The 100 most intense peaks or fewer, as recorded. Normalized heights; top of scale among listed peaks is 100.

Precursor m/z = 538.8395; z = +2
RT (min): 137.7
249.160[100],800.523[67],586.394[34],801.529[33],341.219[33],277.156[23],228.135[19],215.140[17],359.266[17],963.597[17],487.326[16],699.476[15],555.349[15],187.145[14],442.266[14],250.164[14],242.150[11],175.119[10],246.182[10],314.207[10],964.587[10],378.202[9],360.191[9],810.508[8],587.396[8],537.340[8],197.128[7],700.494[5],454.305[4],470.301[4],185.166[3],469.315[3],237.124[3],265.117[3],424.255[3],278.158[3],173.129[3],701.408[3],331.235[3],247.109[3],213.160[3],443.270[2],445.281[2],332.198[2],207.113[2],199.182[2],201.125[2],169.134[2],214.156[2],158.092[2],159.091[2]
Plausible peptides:
#1 LYTLVQLVK | firm
Mods: none
Precursor error: +0.3 ppm
Share of listed intensity explained: 86%
Bonds covered: 7 of 8
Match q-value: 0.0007
Neutral mass: 1075.664 Da
Order not shown by the fragments: V8-K9
Interpreted peaks: 185.17 internal-LV-CO, 187.15 internal-TL-CO, 197.13 internal-TL-H2O, 213.16 internal-LV, 214.16 internal-QL-CO, 215.14 internal-TL, 228.14 internal-VQ, 237.12 internal-YT-CO, 242.15 internal-QL, 246.18 y_2, 247.11 internal-YT-H2O, 249.16 a_2, 250.16 a_2 isotope, 265.12 internal-YT, 277.16 b_2, 278.16 b_2 isotope, 314.21 internal-TLV, 341.22 internal-LVQ, 359.27 y_3, 360.19 b_3-H2O, 378.20 b_3, 442.27 internal-TLVQ, 443.27 internal-TLVQ isotope, 454.31 internal-LVQL, 469.32 y_4-H2O, 470.30 y_4-NH3, 487.33 y_4, 586.39 y_5, 587.40 y_5 isotope, 699.48 y_6, 800.52 y_7, 801.53 y_7 isotope, 963.60 y_8

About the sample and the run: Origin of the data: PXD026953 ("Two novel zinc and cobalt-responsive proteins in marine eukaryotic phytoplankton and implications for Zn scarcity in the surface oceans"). The sample: organism: Thalassiosira pseudonana; strain: CCMP1335; material: whole cells; treatment: cobalt added (no zinc); time: log phase; medium: EDTA-buffered trace metal seawater medium. Digestion protease: trypsin. MS used: Q Exactive.